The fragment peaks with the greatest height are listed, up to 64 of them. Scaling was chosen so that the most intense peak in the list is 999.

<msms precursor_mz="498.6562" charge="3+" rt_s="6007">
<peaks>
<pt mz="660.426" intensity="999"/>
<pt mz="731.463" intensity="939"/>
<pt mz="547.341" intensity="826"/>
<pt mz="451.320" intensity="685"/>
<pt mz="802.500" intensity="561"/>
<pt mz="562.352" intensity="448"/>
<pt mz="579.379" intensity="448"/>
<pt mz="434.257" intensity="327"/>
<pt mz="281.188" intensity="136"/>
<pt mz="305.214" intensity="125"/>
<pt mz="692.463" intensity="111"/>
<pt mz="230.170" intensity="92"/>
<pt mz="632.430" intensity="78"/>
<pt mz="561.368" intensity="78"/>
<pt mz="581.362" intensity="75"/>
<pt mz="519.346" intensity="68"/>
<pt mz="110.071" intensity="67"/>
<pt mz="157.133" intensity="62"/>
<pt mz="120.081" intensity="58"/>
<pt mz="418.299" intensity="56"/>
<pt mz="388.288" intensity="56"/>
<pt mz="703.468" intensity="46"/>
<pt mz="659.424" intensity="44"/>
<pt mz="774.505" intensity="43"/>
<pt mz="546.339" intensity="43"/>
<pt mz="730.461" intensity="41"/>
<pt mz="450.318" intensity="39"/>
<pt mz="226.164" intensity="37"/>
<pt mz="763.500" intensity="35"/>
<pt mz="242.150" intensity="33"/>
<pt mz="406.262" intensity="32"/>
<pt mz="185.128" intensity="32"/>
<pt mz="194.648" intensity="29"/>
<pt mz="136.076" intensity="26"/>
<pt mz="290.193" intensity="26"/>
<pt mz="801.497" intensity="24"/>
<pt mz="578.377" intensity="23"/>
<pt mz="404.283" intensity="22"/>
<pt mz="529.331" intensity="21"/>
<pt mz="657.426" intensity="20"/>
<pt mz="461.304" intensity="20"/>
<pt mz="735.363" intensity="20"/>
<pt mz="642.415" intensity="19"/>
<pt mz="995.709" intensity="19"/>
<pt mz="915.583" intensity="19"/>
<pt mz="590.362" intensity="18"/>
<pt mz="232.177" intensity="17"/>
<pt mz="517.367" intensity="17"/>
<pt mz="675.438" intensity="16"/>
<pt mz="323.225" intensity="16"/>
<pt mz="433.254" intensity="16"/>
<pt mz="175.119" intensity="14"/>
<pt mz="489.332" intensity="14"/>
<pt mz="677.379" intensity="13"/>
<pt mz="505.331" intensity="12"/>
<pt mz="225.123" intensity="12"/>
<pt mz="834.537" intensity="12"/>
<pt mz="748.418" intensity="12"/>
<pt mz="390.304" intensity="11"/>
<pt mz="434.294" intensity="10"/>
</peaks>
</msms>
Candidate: [+304.2071]-ELLAALQK[+304.2071] (high)
Modifications: a TMTpro tag on the N-terminus and a TMTpro tag on K8
Elemental formula: C56[13C]14H122N12[15N]4O18
Bonds covered: 7 of 7
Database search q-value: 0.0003
Protein's organism: Mus musculus
Measured neutral mass: 1492.947 Da
Residues whose order the peaks leave open: none
Fragment matches:
* 660.426 = b3
* 731.463 = b4
* 547.341 = b2
* 451.320 = y1
* 802.500 = b5
* 562.352 = y2-NH3
* 579.379 = y2
* 434.257 = b1
* 305.214 = intact tag
* 692.463 = y3
* 632.430 = a3
* 561.368 = y2-H2O
* 519.346 = a2
* 157.133 = int. LA-CO
* 703.468 = a4
* 774.505 = a5
* 226.164 = y1 2+
* 763.500 = y4
* 242.150 = int. LQ
* 406.262 = a1
* 185.128 = int. LA
* 290.193 = y2 2+
* 529.331 = b2-H2O
* 642.415 = b3-H2O
* 915.583 = b6
* 675.438 = y3-NH3
* 834.537 = y5
* 434.294 = y1-NH3

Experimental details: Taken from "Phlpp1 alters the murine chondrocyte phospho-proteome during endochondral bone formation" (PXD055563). Sample from Mus musculus. Sample details: material: chondrocytes; extract: total protein (unenriched); fraction: 06. Protease: trypsin. Measured on Orbitrap Fusion Lumos.